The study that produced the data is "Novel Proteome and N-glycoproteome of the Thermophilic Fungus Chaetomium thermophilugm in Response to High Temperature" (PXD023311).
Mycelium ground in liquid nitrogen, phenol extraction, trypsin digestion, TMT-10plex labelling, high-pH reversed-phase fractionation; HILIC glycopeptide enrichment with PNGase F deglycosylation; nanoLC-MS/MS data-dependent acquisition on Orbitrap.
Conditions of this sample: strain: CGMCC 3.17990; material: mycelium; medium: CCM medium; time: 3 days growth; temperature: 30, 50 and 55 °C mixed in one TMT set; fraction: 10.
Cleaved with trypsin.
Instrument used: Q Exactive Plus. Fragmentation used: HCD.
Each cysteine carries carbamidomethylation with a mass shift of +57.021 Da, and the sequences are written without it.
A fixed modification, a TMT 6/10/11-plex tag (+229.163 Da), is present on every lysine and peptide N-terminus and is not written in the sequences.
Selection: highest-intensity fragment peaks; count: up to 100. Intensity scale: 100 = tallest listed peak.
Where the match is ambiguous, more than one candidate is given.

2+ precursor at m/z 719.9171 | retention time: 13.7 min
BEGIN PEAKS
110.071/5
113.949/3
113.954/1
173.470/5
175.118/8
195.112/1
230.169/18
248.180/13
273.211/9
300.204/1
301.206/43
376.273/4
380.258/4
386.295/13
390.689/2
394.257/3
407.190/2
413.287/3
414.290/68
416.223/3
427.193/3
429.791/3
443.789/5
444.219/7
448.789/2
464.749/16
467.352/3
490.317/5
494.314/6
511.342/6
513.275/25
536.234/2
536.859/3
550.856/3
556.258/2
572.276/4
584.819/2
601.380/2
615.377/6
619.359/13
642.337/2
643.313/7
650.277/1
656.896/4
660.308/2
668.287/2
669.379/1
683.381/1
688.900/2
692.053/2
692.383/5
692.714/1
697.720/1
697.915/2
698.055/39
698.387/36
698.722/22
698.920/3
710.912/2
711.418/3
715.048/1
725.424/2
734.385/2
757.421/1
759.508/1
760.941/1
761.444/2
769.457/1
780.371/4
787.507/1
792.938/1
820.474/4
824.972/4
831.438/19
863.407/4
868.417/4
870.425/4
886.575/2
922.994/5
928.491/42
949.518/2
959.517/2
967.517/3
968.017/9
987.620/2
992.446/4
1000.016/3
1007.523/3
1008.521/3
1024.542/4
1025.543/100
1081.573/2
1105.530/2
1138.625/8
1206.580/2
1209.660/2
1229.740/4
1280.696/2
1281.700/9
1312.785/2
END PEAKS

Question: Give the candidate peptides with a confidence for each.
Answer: ALPPPDENK - 99%

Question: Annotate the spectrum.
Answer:
195.112  int PP
230.169  whole tag
273.211  a1
301.206  b1
376.273  y1
386.295  a2
407.190  int PPPD
414.290  b2
416.223  y5++
464.749  y6++
490.317  y2
511.342  b3
513.275  y7++
536.234  int PPPDE
619.359  y3
650.277  int PPPDEN
710.912  precursor-H2O++
711.418  precursor-H2O++ 13C
734.385  y4
820.474  b6
831.438  y5
928.491  y6
949.518  b7
1007.523  y7-H2O
1008.521  y7-NH3
1025.543  y7
1138.625  y8